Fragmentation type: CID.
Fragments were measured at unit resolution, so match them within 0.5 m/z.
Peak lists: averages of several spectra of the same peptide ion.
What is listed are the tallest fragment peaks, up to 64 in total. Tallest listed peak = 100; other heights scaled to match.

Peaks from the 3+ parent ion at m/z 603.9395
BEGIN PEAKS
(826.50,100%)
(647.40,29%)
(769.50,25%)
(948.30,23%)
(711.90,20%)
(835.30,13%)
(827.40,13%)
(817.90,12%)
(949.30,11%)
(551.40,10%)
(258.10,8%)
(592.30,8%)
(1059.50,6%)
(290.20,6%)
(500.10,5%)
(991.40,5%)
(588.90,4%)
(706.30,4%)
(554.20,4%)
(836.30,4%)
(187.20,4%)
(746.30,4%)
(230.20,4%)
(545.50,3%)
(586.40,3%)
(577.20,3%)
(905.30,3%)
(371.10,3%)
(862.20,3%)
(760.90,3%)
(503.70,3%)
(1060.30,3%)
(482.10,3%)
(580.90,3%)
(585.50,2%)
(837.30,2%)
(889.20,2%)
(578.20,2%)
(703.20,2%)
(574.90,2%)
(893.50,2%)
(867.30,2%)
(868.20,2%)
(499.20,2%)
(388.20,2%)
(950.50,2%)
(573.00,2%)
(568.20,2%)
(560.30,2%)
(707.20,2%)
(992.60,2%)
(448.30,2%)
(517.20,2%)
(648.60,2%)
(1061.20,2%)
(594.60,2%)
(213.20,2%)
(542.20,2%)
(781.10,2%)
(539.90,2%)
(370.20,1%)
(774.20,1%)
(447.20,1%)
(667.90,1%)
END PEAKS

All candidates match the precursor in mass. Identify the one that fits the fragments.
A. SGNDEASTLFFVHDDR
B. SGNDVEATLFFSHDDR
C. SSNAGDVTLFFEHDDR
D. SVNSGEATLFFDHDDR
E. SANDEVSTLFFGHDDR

The answer is E. How many b and y ions does each candidate match? 7 for A, 8 for B, 8 for C, 10 for D and 17 for E.

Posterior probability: 99%
Labelled peaks: y2 = 290.20, y6 = 746.30, y7 = 893.50, y8^2 = 503.70, y9^2 = 554.20, y11^2 = 647.40, y12^2 = 711.90, y13^2 = 769.50, y14^2 = 826.50, y14^3 = 551.40, b4-NH3 = 371.10, b5-H2O = 499.20, b5-NH3 = 500.10